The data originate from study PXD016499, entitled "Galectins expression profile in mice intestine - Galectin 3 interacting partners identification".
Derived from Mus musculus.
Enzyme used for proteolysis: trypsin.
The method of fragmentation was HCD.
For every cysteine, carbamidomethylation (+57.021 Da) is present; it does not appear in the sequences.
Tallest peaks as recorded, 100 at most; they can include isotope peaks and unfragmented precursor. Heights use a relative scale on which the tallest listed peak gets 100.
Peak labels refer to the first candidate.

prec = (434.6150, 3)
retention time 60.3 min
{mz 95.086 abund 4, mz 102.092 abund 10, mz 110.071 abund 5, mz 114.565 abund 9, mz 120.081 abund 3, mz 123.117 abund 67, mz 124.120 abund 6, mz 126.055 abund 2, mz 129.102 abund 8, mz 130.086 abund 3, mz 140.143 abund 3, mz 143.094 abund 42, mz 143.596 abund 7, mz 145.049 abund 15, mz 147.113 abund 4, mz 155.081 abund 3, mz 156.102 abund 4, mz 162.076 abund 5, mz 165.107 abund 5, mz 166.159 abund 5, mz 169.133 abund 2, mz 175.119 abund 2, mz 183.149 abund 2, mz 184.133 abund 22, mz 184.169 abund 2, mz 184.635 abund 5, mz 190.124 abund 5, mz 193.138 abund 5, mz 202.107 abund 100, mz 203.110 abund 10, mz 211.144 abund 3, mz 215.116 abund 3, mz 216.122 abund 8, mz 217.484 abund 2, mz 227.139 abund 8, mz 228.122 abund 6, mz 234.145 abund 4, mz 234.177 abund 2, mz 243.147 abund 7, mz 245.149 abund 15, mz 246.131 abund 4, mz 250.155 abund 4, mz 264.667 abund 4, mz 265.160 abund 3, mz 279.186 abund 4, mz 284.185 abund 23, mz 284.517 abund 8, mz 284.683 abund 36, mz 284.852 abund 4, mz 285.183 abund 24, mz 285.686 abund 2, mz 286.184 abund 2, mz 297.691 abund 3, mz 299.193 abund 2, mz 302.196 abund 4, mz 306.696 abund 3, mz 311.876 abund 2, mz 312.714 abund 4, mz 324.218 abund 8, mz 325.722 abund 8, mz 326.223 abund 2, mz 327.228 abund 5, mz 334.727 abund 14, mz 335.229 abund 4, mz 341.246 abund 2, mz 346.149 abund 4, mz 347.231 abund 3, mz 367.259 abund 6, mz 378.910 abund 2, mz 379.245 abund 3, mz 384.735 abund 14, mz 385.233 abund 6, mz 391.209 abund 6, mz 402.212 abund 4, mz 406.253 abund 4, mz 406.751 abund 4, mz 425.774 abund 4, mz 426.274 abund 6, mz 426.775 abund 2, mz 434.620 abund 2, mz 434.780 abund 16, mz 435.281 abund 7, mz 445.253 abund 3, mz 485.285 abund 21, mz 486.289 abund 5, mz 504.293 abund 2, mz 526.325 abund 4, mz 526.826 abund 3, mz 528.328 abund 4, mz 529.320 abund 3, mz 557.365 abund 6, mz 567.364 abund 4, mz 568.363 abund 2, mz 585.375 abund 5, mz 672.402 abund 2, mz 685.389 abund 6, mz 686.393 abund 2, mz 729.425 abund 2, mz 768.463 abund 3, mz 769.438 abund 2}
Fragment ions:
110.071 immonium H
129.102 y1-H2O
130.086 y1-NH3
147.113 y1
155.081 b2
234.145 y2
279.186 y5 2+
347.231 y3
391.209 b4
504.293 b5
557.365 y5
Sequence: (+26)-AGVHIKLPLLSK
Probability correct: 30%
Runners-up: something unlisted (70%)
Observed mass: 1300.823 Da